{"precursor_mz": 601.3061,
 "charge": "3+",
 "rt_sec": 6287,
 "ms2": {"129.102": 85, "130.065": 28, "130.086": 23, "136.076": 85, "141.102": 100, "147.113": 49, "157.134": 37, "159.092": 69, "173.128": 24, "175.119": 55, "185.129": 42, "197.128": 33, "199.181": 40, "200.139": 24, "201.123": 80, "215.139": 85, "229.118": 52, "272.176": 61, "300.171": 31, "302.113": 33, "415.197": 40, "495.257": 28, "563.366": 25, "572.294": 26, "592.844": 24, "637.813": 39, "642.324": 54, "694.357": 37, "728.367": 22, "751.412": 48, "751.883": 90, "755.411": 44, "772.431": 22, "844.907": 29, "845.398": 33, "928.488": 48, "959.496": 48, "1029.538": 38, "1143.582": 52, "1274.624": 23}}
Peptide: IWDLMNTSYDKFIR
How sure: 99%
Next best: none
Modified residues: none | Chemical formula: C83H124N20O23S | Monoisotopic mass: 1800.8869 Da | Intensity explained: 46% | Bond coverage: 9 of 13 | Neutral mass: 1800.896 Da
Labelled peaks: {"136.076": "imm Y", "159.092": "imm W", "175.119": "y1", "201.123": "int(DL-CO)", "229.118": "int(DL)", "272.176": "a2", "300.171": "b2", "302.113": "int(WD)", "415.197": "b3", "563.366": "y4", "572.294": "y9 2+", "637.813": "y10 2+", "694.357": "y11 2+", "844.907": "y13 2+", "928.488": "y7", "1029.538": "y8", "1143.582": "y9", "1274.624": "y10"}

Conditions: Digested with trypsin.